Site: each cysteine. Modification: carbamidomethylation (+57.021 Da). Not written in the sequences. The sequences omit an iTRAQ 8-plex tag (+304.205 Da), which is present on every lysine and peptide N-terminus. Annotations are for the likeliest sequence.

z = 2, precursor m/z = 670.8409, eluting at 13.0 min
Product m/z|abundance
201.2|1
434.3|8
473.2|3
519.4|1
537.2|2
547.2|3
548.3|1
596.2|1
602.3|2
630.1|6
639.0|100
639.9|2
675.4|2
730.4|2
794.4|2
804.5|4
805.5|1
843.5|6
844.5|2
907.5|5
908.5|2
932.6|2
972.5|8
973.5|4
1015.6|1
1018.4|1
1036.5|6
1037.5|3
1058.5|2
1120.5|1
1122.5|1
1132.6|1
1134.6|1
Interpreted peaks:
794.4 y6
907.5 y7
434.3 b1
675.4 b3
804.5 b4
932.6 b5
805.5 b4 iso1
908.5 y7 iso1
Ranked matches:
1. ELQEQM[Oxidation]SR [fairly confident]
Mods: oxidation on M6
Theoretical neutral mass: 1339.6709 Da
Mass error: -2.7 ppm
Intensity explained: 14%
Bonds covered: 5 of 7
Measured neutral mass: 1339.667 Da

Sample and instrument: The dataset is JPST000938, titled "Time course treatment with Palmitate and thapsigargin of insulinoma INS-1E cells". The biological source of the sample is Rattus rattus. Proteins were digested with trypsin. Fragmentation was carried out by CID, with LTQ Orbitrap Velos as the instrument. Fragment masses are of low resolution, good to about 0.5 m/z.